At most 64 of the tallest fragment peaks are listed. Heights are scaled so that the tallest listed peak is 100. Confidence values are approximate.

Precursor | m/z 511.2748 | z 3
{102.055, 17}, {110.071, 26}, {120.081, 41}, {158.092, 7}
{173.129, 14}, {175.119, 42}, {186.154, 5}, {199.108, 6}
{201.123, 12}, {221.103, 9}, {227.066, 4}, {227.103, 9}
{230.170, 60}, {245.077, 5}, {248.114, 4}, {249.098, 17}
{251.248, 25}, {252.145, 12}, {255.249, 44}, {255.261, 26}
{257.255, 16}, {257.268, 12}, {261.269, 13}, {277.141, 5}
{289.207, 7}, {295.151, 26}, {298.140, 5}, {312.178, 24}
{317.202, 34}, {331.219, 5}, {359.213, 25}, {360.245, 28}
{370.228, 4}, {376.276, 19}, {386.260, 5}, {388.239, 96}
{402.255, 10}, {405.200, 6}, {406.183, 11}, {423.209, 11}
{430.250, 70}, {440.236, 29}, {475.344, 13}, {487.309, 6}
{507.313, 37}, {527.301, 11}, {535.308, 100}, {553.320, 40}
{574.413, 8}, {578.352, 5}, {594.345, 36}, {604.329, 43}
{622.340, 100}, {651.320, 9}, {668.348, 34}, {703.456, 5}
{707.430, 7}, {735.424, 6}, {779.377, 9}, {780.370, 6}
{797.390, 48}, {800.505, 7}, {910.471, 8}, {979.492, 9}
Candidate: (+229.16)-SAFSIEDIQHR
Reliability: 99%
Modifications: a TMT 6/10/11-plex tag on the N-terminus | Precursor mass error: +2.1 ppm | Cleavages seen: 10 of 10 | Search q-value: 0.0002 | Precursor neutral mass: 1530.803 Da | Order not shown by the fragments: none
Annotation: b3 (535.308) | b4 (622.340) | b2 (388.239) | intact tag (230.170) | y6 (797.390) | b4-H2O (604.329) | y1 (175.119) | Imm-F (120.081) | y4 (553.320) | a3 (507.313) | a4 (594.345) | y5 (668.348) | b1 (317.202) | y3 (440.236) | a2 (360.245) | y2-NH3 (295.151) | Imm-H (110.071) | y2 (312.178) | Imm-E (102.055) | SI-CO internal (173.129) | SI internal (201.123) | y3-NH3 (423.209) | y6-H2O (779.377) | b7 (979.492) | y5-NH3 (651.320) | y7 (910.471) | a1 (289.207) | a5 (707.430) | y1-NH3 (158.092) | y6-NH3 (780.370) | b5 (735.424) | ED internal (245.077) | ED-H2O internal (227.066) | b2-H2O (370.228)
Further peaks fit a co-eluting peptide: (+229.16)-EAPPMEK(+229.16)PEVVK(+229.16) (4+), giving y1 (376.276) | b2 (430.250) | y2 (475.344) | b3 (527.301) | y3 (574.413) | y4 (703.456) | y5 (800.505)

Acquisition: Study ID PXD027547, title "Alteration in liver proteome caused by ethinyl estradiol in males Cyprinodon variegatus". The origin of the sample is Cyprinodon variegatus. Sample conditions: run type: fraction series; material: liver; sex: male; TMT mix: 5 ethinyl estradiol 100 ng/L pools and 5 solvent control (DMSO) pools; time: 7 days exposure. The protein sample was treated with trypsin for digestion. Measurements were performed with LTQ Orbitrap Elite as the instrument.